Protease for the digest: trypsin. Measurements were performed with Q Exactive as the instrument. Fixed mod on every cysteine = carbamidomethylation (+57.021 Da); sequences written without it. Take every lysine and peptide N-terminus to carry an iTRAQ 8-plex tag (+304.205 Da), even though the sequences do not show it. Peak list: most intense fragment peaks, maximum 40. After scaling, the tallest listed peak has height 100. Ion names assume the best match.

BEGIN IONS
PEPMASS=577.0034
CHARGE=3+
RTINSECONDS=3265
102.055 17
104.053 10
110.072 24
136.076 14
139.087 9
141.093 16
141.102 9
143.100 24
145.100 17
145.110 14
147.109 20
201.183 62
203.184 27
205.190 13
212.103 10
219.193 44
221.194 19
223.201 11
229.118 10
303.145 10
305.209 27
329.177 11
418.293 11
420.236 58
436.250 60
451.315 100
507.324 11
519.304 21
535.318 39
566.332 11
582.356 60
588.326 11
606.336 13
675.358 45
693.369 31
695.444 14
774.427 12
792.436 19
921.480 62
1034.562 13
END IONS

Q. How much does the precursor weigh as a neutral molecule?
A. With 1.00728 as the proton mass, (m/z − 1.00728) × 3 = 1727.988 Da.

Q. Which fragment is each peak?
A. y(1)+ +K (451.32) | y(2)+ +M (582.36) | y(3)+ +L (695.44) | b(1)+ +D (420.24) | b(2)+ +V (519.30) | b(3)+ +S (606.34) | b(4)+ +S (693.37) | b(5)+ +V (792.44) | b(6)+ +E (921.48) | b(7)+ +L (1034.56) | b(3)-H2O+ (588.33) | b(4)-H2O+ (675.36) | b(5)-H2O+ (774.43) | int(VE) (229.12) | imm(E) (102.06) | imm(M) (104.05) | tag ion (305.21)

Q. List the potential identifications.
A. {"DVSSVELLMK": 0.99}

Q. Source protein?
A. Spectrin beta chain, erythrocytic (SPTB, P11277), residues 1934 to 1943.